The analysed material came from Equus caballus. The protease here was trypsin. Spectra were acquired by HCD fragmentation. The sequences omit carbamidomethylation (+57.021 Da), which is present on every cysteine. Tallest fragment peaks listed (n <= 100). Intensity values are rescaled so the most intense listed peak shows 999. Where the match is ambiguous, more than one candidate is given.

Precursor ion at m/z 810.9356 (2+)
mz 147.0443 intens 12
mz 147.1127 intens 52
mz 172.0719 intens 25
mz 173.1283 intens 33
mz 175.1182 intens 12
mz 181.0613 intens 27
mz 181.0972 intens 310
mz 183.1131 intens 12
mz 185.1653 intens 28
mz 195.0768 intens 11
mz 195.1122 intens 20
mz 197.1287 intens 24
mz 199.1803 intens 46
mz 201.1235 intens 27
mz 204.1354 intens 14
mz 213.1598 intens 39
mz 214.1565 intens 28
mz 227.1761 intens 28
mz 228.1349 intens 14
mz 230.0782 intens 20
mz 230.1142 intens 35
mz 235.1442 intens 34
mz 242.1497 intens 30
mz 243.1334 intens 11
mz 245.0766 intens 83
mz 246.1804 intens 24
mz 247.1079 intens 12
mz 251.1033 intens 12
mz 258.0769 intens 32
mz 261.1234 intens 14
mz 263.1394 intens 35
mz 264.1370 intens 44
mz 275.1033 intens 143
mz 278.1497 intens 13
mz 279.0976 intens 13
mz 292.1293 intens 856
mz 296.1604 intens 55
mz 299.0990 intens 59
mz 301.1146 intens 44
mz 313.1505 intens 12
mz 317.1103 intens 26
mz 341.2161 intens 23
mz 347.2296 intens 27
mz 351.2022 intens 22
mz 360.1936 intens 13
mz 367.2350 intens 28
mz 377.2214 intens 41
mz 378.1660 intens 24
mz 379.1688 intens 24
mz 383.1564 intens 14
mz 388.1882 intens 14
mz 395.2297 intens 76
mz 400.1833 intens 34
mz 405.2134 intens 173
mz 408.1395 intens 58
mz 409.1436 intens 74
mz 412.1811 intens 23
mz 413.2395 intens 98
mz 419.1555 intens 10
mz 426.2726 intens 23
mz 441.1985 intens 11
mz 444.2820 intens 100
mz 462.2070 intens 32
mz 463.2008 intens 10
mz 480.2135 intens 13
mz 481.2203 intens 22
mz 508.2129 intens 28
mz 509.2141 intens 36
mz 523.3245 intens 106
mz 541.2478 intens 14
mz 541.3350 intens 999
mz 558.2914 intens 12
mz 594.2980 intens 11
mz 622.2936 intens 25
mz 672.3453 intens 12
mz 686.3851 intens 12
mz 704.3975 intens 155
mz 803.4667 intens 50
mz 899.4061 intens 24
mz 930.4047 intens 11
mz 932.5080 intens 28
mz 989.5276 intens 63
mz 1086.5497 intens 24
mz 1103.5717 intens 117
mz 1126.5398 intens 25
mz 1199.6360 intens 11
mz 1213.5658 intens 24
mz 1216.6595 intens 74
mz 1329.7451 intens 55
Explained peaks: 147.1127 (y1 +K), 246.1804 (y2 +V), 347.2296 (y3 +T), 444.2820 (y4 +P), 541.3350 (y5 +P), 704.3975 (y6 +Y), 803.4667 (y7 +V), 932.5080 (y8 +E), 989.5276 (y9 +G), 1103.5717 (y10 +N), 1216.6595 (y11 +I), 1329.7451 (y12 +I), 292.1293 (b2 +YQ), 405.2134 (b3 +I), 426.2726 (y4-H2O), 523.3245 (y5-H2O), 686.3851 (y6-H2O), 1086.5497 (y10-NH3), 1199.6360 (y11-NH3), 275.1033 (b2-NH3), 388.1882 (b3-NH3), 264.1370 (a2), 377.2214 (a3), 172.0719 (NG internal), 173.1283 (TV-CO internal), 183.1131 (TV-H2O internal), 195.1122 (PP internal), 199.1803 (II-CO internal), 201.1235 (TV internal), 214.1565 (QI-CO internal), 227.1761 (II internal), 228.1349 (IN internal), 235.1442 (VY-CO internal), 242.1497 (QI internal), 261.1234 (YP internal), 263.1394 (VY internal), 278.1497 (PPT-H2O internal), 296.1604 (PPT internal), 301.1146 (NGE internal), 341.2161 (IIN internal), 360.1936 (VYP internal), 395.2297 (PPTV internal), 400.1833 (NGEV internal)
Possible identities:
1) YQIINGEVYPPTVK, 99%
Mods: none
Monoisotopic mass: 1619.8559 Da
Precursor error: +0.5 ppm
Matched intensity: 72%
Cleavages seen: 12 of 13
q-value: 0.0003
Observed mass: 1619.857 Da
Residues whose order the peaks leave open: Y1-Q2